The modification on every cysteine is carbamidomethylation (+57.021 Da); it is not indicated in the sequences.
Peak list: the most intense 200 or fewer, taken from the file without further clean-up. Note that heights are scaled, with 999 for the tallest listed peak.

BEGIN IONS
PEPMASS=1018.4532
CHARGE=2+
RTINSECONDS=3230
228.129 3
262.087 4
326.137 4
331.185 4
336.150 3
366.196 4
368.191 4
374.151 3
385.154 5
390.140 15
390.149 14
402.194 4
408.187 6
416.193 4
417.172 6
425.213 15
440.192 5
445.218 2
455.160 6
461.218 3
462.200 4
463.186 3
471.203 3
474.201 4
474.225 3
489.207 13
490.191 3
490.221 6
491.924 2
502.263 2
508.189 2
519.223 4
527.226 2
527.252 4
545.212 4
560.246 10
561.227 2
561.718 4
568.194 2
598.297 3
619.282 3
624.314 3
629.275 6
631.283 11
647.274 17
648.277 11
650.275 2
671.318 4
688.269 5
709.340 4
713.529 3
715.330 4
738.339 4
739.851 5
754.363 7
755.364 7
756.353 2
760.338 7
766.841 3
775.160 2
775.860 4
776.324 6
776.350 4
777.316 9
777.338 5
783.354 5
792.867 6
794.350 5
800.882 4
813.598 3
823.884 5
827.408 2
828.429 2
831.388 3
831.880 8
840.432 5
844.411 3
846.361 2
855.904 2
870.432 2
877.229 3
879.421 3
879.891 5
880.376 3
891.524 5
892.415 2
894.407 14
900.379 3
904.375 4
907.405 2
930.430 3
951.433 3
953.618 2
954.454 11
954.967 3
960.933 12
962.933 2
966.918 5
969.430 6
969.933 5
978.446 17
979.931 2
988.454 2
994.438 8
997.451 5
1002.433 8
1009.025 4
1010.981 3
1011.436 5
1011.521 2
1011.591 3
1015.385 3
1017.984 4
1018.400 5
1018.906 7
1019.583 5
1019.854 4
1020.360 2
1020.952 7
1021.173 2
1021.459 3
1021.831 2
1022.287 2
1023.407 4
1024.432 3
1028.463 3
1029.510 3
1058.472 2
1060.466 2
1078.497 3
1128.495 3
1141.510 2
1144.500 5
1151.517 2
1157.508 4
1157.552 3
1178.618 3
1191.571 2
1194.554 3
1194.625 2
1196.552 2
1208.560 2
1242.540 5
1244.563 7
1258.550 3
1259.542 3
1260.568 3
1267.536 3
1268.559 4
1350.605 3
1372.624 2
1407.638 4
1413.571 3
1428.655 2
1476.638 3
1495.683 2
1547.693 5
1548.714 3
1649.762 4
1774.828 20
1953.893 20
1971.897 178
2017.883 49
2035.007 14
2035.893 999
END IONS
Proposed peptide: NM(ox)QVASFTYSHM(ox)MSLTR, probability 45%; else NM(ox)QVASFTYSHMM(ox)SLTR, probability 45%
Too few site-determining ions to place the modification firmly.
Precursor neutral mass: 2034.892 Da
Ions assigned (top candidate): 754.36 = y6 | 978.45 = y8 | 1141.51 = y9 | 1242.54 = y10 | 1476.64 = y12 | 1547.69 = y13 | 823.88 = y14(2+) | 1774.83 = y15 | 262.09 = b2 | 390.14 = b3 | 489.21 = b4 | 560.25 = b5 | 647.27 = b6 | 794.35 = b7 | 1058.47 = b9 | 827.41 = y7-CH4SO | 425.21 = b4-CH4SO | 471.20 = b4-H2O | 629.28 = b6-H2O | 776.32 = b7-H2O | 777.32 = b7-NH3 | 831.39 = b8-CH4SO | 619.28 = a6 | 2035.89 = parent | 648.28 = b6 isotope

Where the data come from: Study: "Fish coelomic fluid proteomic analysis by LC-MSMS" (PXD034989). Protein digestion was performed with trypsin. Mass spectrometer used: timsTOF Pro.